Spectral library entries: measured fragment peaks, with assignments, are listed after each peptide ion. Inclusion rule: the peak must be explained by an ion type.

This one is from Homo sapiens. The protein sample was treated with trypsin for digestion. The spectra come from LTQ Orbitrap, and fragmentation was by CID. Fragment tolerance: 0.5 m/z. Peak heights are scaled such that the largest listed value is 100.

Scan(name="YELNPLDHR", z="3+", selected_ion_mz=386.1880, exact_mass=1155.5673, m_z=[432.9, 497.4, 319.3, 488.4, 265.2, 427.3, 293.2, 312.3, 637.5, 520.2, 617.4, 136.1, 638.5, 175.2, 309.4, 521.3], i=[100, 32, 27, 26, 26, 25, 19, 17, 16, 11, 10, 9, 3, 2, 2, 2], assignment=["y7^2", "y8^2", "y5^2", "y8-H2O^2", "a2", "y3", "b2", "y2", "y5", "b4", "b5", "immonium Y", "y5 M+1", "y1", "b5^2", "b4 M+1"])
Conf.: 0.99